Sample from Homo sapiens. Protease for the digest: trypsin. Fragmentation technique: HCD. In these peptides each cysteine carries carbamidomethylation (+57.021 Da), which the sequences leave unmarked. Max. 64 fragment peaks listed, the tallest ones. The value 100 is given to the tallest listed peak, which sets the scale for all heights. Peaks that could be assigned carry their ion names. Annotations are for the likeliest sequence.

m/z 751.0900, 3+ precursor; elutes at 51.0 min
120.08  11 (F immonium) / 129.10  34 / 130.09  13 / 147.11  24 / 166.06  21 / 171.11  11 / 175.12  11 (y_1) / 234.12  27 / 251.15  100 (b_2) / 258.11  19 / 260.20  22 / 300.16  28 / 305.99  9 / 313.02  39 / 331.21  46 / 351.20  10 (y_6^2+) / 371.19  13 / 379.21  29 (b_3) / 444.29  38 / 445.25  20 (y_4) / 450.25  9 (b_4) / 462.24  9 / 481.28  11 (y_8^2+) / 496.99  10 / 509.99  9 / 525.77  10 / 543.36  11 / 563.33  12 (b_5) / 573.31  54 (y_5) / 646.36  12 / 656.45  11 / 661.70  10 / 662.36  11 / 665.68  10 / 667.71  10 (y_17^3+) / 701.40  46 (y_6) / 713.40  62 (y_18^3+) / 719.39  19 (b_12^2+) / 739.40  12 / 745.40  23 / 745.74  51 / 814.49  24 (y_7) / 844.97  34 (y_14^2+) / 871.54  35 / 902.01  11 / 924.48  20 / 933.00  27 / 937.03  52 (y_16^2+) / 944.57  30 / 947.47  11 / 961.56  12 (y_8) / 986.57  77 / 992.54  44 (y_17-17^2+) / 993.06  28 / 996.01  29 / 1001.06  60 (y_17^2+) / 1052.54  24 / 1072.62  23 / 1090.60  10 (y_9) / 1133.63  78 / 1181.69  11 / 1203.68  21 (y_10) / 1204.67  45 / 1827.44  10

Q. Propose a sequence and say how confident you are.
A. IHQALKEDILEFIKQAQAR (confident)